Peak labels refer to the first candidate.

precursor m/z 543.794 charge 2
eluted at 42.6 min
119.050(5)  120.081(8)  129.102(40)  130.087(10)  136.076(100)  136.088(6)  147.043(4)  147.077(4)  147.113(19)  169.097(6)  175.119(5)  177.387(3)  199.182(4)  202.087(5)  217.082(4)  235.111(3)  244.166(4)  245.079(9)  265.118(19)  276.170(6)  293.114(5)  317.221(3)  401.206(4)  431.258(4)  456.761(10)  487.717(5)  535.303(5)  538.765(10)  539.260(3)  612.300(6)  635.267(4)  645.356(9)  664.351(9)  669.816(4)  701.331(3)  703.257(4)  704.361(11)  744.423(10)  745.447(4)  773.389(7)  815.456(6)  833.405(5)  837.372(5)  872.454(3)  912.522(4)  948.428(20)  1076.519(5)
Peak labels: 129.102 y1-H2O+ | 130.087 y1-NH3+ | 147.077 a2+ | 147.113 y1+ | 456.761 y9++ | 645.356 y6+ | 744.423 y7+ | 815.456 y8+ | 912.522 y9+
ID: SSPAVAQGLEK
Conf.: very high
Elemental formula: C46H79N13O17; Matched intensity: 26%; Bonds covered: 5 of 10; Protein: Beta-galactosidase-1-like protein (Glb1l, Q8VC60); Precursor neutral mass: 1085.573 Da

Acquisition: The specimen is from Mus musculus. Cleaved with trypsin. Fragmentation by HCD; spectra measured on Orbitrap Exploris 480.